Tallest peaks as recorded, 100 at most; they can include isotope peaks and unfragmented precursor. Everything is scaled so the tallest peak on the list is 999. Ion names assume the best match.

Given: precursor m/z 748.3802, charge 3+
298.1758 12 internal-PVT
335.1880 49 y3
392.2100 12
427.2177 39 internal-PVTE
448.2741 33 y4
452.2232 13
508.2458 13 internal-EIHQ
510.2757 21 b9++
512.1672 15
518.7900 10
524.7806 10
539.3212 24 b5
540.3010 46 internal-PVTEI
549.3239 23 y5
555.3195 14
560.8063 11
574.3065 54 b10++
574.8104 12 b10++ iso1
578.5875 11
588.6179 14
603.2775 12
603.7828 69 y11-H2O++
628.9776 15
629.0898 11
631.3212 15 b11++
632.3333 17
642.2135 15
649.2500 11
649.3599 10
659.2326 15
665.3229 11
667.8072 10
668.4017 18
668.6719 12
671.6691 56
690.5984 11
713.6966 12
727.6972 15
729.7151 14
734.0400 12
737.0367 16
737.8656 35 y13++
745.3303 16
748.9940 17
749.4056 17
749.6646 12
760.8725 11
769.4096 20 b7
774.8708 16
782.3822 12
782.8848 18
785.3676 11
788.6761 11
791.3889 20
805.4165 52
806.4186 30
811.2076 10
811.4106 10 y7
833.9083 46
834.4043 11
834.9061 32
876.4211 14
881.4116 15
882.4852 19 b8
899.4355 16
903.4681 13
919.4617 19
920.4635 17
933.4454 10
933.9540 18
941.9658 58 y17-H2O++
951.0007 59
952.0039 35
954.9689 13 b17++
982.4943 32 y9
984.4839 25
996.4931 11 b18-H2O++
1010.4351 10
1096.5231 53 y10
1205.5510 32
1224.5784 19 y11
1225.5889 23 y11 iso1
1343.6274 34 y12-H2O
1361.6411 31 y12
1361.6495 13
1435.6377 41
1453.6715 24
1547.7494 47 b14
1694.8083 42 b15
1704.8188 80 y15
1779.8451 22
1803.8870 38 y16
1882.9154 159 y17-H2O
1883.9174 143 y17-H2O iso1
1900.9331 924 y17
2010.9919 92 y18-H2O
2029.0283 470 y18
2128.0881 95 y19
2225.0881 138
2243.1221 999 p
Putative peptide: DVKPVTEIHQNGNDFTITSK, secure
PTMs: none; Chemical formula: C97H155N27O34; Calculated monoisotopic mass: 2242.1230 Da; Mass error: -1.9 ppm; Intensity explained: 75%; Backbone bonds with an ion: 15 of 19; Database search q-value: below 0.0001; From protein: Fatty acid-binding protein 10-A, liver basic (fabp10a, A0A6P6R0U1); Protein positions: 34-53; Observed mass: 2242.119 Da; Order not fixed by the main ion series: T6-E7, G12-N13, T18-K20

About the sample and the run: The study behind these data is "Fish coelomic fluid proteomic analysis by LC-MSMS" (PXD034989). Cleaved with trypsin. The experiment used timsTOF Pro as its mass spectrometer.